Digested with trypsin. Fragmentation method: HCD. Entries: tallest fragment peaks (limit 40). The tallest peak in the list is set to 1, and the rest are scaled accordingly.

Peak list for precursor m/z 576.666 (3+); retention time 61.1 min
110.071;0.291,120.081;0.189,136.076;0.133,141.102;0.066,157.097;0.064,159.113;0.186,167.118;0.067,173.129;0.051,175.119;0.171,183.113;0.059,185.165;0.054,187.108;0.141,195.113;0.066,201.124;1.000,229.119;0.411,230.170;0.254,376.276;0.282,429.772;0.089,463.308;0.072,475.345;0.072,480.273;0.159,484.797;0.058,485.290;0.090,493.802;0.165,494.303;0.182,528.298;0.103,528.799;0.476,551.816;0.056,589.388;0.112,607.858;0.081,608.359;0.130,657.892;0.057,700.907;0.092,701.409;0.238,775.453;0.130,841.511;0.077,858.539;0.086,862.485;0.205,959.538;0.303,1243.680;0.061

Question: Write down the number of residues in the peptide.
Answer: 13 residues long.

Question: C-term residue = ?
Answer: R = arginine.

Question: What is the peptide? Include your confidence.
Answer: DLVSVIDQPQTK(tmt)R
Estimated confidence: very strong

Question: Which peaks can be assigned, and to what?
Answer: 175.119 y1, 858.539 y5, 429.772 y5++, 493.802 y6++, 607.858 y8++, 700.907 y10++, 229.119 b2, 841.511 y5-NH3, 484.797 y6-H2O++, 485.290 y6-NH3++, 201.124 a2, 230.170 intact tag, 494.303 y6++ 13C

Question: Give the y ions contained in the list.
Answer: y1, y5, y6, y8 and y10.

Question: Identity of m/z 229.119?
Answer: What appears at m/z 229.119 is b2, namely the first 2 residues (DL), charge 1+.

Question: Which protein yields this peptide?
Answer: RE12073p (Trabd, Q9VG01), residues 211 to 223.